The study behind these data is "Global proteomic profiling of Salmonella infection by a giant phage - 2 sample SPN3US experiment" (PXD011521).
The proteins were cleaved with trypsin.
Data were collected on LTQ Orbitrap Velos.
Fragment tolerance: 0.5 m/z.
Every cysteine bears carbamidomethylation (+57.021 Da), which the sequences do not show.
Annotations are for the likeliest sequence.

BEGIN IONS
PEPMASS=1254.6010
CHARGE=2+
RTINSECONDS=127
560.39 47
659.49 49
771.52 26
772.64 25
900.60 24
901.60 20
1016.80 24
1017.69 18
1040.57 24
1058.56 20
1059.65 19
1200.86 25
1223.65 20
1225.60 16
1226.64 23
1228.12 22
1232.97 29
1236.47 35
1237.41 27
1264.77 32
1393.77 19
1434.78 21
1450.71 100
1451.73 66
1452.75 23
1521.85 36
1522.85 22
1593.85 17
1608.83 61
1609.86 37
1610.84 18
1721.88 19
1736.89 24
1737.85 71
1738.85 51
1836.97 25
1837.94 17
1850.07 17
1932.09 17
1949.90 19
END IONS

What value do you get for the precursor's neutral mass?
Multiplying (m/z − 1.00728) by 2 gives a neutral mass of 2507.187 Da.

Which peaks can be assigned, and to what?
| m/z | ion |
|---|---|
| 1450.71 | y13 |
| 1737.85 | y16 |
| 1451.73 | y13 M+1 |
| 1608.83 | y15 |
| 1738.85 | y16 M+1 |
| 659.49 | y6 |
| 560.39 | y5 |
| 1609.86 | y15 M+1 |
| 1521.85 | y14 |
| 1264.77 | y11 |
| 771.52 | b8 |
| 1836.97 | y17 |
| 900.60 | b9 |
| 1736.89 | b17 |
| 1040.57 | b11-18 |
| 1226.64 | b13-18 |
| 1522.85 | y14 M+1 |
| 1058.56 | b11 |
| 901.60 | y8 |
| 1393.77 | y12 |
| 1949.90 | y18 |
| 1932.09 | y18-18 |
| 1850.07 | b18 |
| 1837.94 | y17 M+1 |

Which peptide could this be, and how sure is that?
VDVGSTLVESAGETM(+15.99)DEIVNAVTR (confident)

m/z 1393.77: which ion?
It is y12 at m/z 1393.77: the last 12 residues (ETMDEIVNAVTR), charge 1+.